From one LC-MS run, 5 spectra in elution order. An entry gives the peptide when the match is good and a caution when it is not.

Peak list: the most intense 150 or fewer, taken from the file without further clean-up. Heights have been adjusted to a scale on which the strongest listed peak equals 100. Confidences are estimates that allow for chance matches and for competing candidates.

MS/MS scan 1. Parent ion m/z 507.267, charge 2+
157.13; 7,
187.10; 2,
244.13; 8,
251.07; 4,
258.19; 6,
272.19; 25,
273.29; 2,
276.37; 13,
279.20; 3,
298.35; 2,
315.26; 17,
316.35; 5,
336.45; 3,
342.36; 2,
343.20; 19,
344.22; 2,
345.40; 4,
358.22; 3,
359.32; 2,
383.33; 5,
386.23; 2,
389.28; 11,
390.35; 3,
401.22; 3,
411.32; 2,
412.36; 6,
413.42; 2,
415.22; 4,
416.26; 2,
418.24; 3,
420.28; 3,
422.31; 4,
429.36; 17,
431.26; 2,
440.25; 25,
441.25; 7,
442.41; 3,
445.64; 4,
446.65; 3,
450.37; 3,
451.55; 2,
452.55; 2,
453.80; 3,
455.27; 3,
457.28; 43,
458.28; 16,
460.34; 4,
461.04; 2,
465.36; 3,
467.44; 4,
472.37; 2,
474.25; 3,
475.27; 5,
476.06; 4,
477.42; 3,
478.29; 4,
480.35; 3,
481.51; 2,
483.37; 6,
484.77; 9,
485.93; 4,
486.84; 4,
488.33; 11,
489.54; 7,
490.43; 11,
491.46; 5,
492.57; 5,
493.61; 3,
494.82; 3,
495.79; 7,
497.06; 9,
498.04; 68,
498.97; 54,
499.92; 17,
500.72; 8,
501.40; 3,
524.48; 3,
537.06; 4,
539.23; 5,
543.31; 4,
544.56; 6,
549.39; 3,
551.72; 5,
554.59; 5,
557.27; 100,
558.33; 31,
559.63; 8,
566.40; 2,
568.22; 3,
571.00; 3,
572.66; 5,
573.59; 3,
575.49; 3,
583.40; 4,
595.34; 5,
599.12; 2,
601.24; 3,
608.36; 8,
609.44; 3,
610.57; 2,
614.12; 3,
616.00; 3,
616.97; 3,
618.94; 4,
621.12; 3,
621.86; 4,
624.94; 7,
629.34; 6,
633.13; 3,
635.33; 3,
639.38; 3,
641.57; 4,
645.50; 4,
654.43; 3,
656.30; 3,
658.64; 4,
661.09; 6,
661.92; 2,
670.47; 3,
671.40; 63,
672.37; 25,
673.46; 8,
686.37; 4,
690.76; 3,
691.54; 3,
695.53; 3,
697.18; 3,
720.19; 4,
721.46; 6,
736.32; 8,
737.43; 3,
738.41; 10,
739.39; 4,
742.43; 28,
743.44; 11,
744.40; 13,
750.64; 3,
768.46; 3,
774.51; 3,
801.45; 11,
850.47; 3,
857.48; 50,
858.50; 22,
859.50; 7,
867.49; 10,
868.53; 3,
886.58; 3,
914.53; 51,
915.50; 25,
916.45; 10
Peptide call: VGDANPALQ[+0.9840]K - confident, 99%
Modified residues: deamidation on Q9
Monoisotopic mass: 1012.5189 Da
Protein: Carbonic anhydrase 2 (CA2, P00921)
Protein positions: 149-158
Annotated peaks: 157.13: b2; 244.13: a3; 272.19: b3; 315.26: a4; 343.20: b4; 389.28: y3; 390.35: y3 iso1; 429.36: y8^2+; 440.25: b5-17; 441.25: b5-17 iso1; 457.28: b5; 458.28: b5 iso1; 460.34: y4; 498.04: precursor-18^2+; 557.27: y5; 558.33: y5 iso1; 608.36: b7-17; 609.44: b7-17 iso1; 671.40: y6; 672.37: y6 iso1; 738.41: b8; 739.39: b8 iso1; 742.43: y7; 743.44: y7 iso1; 850.47: b9-17; 857.48: y8; 858.50: y8 iso1; 867.49: b9; 868.53: b9 iso1; 914.53: y9; 915.50: y9 iso1

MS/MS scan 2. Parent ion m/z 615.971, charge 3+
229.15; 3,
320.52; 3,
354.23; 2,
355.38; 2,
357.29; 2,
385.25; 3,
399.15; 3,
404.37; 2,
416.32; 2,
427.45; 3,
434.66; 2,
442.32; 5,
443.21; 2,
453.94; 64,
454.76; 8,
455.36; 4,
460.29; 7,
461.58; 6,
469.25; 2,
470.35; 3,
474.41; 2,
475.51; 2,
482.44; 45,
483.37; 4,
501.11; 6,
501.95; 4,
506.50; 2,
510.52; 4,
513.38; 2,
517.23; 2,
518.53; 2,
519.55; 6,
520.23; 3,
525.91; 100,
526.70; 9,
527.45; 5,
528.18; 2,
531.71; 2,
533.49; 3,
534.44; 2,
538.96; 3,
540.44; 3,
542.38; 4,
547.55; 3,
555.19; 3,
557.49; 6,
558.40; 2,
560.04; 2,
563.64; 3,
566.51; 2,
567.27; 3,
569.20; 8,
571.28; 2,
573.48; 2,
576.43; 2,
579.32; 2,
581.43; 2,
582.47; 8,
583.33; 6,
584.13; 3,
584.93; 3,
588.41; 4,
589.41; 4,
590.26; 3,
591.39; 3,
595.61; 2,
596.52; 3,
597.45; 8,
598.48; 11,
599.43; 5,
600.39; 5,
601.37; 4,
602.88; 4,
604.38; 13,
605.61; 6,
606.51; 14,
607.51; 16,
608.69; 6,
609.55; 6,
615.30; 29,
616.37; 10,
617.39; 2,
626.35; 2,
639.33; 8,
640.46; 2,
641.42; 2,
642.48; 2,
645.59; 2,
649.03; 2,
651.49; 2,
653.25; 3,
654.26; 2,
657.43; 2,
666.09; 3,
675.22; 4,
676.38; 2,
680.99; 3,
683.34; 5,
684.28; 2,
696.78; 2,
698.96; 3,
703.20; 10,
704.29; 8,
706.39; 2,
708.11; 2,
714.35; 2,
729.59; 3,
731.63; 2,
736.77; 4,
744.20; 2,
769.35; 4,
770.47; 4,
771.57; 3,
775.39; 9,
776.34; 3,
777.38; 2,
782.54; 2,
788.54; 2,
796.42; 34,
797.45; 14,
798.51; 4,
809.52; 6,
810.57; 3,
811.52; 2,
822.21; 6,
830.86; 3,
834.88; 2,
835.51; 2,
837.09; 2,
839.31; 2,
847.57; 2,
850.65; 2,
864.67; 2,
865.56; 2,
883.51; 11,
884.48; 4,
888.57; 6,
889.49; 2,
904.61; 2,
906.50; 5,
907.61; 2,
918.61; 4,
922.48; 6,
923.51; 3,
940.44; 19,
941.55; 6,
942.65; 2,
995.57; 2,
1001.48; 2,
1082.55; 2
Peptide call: TGP[+15.9949]P[+15.9949]GPSGISGPP[+15.9949]GPP[+15.9949]GPAGK - possible, 50% or TGPP[+15.9949]GP[+15.9949]SGISGPP[+15.9949]GPP[+15.9949]GPAGK - unlikely, 10% or TGP[+15.9949]P[+15.9949]GPSGISGPP[+15.9949]GPPGP[+15.9949]AGK - unlikely, 5%
Localization is not certain.
Annotated peaks, assuming the first: 385.25: b4; 453.94: y10^2+; 482.44: y11^2+; 525.91: y12^2+; 542.38: y6; 582.47: y13^2+; 604.38: b14^2+; 626.35: b7; 639.33: y7; 640.46: y7 iso1; 683.34: b8; 684.28: b8 iso1; 703.20: y16^2+; 796.42: b9; 797.45: b9 iso1; 809.52: y9; 810.57: y9 iso1; 883.51: b10; 884.48: b10 iso1; 906.50: y10; 907.61: y10 iso1; 940.44: b11; 941.55: b11 iso1

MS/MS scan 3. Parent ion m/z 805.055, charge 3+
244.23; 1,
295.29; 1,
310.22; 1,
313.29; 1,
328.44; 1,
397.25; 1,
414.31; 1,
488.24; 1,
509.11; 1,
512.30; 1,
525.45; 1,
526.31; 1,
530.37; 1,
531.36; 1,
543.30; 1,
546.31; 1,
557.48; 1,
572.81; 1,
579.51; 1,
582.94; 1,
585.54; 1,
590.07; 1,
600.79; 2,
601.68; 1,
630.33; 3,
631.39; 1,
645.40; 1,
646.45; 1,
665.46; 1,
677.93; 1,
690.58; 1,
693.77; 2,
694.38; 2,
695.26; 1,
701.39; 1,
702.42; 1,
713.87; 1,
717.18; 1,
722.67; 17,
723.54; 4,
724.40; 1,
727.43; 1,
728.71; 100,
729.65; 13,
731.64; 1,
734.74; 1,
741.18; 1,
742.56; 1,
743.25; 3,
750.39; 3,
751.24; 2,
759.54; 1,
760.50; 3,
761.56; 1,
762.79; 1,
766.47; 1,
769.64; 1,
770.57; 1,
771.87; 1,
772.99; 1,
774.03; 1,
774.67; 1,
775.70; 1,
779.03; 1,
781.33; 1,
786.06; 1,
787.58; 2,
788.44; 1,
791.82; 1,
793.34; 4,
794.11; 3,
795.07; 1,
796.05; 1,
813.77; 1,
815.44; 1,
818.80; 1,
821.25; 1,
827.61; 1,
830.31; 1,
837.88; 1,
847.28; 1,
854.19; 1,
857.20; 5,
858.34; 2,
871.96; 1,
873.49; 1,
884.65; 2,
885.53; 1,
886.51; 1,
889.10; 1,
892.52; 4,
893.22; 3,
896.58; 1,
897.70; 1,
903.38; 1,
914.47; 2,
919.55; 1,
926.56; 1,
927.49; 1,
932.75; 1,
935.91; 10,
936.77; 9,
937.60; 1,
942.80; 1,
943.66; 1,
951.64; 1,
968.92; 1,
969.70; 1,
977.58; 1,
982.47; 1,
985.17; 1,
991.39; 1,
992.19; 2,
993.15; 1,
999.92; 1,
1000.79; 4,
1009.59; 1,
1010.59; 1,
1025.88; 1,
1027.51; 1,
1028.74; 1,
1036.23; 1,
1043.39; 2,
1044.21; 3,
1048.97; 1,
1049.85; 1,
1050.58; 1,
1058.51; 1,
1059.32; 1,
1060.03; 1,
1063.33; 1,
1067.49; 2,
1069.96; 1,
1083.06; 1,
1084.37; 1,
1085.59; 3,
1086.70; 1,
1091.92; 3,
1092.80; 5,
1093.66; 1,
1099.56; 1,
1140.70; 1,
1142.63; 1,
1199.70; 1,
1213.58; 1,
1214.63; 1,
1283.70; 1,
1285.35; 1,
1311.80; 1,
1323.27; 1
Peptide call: DDPSQSANVLGEAQKLN[+0.9840]DSQAPK - possible, 50% or DDPSQSANVLGEAQ[+0.9840]KLNDSQAPK - possible, 40% or DDPSQSANVLGEAQKLNDSQ[+0.9840]APK - unlikely, 5%
Localization is not certain.
Protein: Immunoglobulin G-binding protein A (spa, P38507)
Protein positions: 70-92
Annotated peaks, assuming the first: 600.79: y11^2+; 630.33: b6; 631.39: b6 iso1; 693.77: y13^2+; 722.67: y21-18^3+; 728.71: y21^3+; 743.25: y7-17; 750.39: y14^2+; 760.50: y7; 761.56: y7 iso1; 857.20: y16^2+; 892.52: y17^2+; 935.91: y18^2+; 1085.59: b21^2+

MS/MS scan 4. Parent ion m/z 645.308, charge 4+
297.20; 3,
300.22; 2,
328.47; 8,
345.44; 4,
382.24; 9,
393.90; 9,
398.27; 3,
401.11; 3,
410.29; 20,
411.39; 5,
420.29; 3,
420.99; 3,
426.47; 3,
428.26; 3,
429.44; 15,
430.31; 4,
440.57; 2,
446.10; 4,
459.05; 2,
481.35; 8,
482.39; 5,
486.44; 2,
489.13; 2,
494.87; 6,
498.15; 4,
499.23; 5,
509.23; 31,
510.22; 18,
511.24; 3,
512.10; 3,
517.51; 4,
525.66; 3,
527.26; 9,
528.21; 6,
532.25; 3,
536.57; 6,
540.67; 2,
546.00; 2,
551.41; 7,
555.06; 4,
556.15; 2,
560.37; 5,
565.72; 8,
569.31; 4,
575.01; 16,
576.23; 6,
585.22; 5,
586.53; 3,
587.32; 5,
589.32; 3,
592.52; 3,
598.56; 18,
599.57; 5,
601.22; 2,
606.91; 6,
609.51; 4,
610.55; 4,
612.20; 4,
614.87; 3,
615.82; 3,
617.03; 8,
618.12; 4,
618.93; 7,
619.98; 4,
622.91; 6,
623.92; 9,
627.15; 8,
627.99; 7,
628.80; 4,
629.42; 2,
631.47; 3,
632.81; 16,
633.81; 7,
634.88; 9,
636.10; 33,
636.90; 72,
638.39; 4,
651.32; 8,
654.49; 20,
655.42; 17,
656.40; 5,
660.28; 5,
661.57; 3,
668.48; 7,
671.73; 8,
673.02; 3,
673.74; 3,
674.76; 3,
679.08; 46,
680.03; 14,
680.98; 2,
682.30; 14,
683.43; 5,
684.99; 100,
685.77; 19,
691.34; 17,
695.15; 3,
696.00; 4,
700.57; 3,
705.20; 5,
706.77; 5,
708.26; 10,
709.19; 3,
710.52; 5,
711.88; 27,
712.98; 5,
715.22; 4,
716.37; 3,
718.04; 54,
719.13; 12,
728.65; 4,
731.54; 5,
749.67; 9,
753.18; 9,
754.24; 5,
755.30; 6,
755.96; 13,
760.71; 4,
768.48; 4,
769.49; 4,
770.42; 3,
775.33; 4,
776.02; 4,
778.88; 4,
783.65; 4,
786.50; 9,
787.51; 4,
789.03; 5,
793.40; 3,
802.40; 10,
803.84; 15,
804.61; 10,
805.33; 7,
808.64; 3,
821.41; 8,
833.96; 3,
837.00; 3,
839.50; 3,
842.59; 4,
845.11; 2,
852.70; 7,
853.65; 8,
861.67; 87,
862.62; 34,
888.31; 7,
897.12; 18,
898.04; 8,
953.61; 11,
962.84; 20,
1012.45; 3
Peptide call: ENALVQMADGNQAQLAMSHLN[+0.9840]GHK - probable, 95%
Modified residues: deamidation on N21
Monoisotopic mass: 2577.2064 Da
Protein: Polypyrimidine tract-binding protein 1 (PTBP1, P26599)
Protein positions: 401-424
Annotated peaks: 410.29: b4-18; 411.39: b4-18 iso1; 428.26: b4; 509.23: b5-18; 527.26: b5; 569.31: y5; 598.56: y17^3+; 636.10: b12^2+; 654.49: y12^2+; 671.73: b13^2+; 684.99: y19^3+; 718.04: y20^3+ or y13^2+; 786.50: b7; 787.51: b7 iso1; 793.40: y7; 803.84: y15^2+; 861.67: y16^2+; 897.12: y17^2+; 962.84: y18^2+

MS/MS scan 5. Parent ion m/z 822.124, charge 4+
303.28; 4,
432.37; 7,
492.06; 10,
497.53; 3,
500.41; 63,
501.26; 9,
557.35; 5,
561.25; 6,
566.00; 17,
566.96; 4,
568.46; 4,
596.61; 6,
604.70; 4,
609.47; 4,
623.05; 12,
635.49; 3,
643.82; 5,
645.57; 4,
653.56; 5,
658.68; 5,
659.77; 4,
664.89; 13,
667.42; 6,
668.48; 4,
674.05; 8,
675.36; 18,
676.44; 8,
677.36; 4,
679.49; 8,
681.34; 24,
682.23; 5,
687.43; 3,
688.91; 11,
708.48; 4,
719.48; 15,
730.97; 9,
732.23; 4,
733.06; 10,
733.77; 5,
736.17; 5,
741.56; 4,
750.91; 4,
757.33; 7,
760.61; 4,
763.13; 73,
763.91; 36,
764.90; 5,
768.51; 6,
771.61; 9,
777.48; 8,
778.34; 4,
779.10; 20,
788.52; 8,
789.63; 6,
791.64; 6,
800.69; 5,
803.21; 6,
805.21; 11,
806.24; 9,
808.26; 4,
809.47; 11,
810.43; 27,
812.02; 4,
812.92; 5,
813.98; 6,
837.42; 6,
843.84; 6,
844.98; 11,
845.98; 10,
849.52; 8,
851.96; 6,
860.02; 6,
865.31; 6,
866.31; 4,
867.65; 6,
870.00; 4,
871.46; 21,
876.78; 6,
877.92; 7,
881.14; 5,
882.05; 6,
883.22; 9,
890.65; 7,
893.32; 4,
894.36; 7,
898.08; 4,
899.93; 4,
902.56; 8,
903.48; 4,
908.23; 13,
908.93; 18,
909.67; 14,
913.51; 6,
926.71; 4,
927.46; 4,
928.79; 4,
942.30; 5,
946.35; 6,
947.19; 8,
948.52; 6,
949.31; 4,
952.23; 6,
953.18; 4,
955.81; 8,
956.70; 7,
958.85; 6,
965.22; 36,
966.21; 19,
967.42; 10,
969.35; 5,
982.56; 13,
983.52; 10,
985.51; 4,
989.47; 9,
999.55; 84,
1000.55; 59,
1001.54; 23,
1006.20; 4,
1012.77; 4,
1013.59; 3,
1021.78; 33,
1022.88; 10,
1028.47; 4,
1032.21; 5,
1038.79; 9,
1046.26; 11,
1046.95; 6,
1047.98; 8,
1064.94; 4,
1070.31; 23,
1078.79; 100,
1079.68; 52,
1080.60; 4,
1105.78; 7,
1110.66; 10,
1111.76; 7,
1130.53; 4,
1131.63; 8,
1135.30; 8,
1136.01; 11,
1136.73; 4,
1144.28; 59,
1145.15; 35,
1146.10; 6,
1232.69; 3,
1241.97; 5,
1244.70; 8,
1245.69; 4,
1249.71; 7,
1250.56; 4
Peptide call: ADN[+0.9840]NFN[+0.9840]KEQQNAFYEILNMPNLNEEQR - unlikely, 15% or ADNN[+0.9840]FN[+0.9840]KEQQNAFYEILNMPNLNEEQR - unlikely, 15% or ADN[+0.9840]N[+0.9840]FNKEQQNAFYEILNMPNLNEEQR - unlikely, 15% or ADNN[+0.9840]FNKEQ[+0.9840]QNAFYEILNMPNLNEEQR - unlikely, 5%
Localization is not certain.
Annotated peaks, assuming the first: 500.41: y8^2+; 561.25: y4; 566.00: y9^2+; 623.05: y10^2+; 675.36: y5; 676.44: y5 iso1; 688.91: b12^2+; 788.52: y6; 908.23: b15^2+; 955.81: y15^2+ or b16-18^2+; 965.22: b16^2+; 999.55: y8; 1000.55: y8 iso1; 1021.78: b17^2+; 1078.79: b18^2+; 1130.53: y9; 1144.28: b19^2+; 1244.70: y10; 1245.69: y10 iso1

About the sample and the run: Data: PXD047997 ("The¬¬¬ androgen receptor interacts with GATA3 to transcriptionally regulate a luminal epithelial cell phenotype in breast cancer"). Biological source: Homo sapiens. Sample conditions: material: breast cancer cell line chromatin; extract: chromatin immunoprecipitation (RIME). The digest was prepared with trypsin. Spectra were acquired by CID fragmentation; the instrument was LTQ Orbitrap Velos. Fragment masses are of low resolution, good to about 0.5 m/z.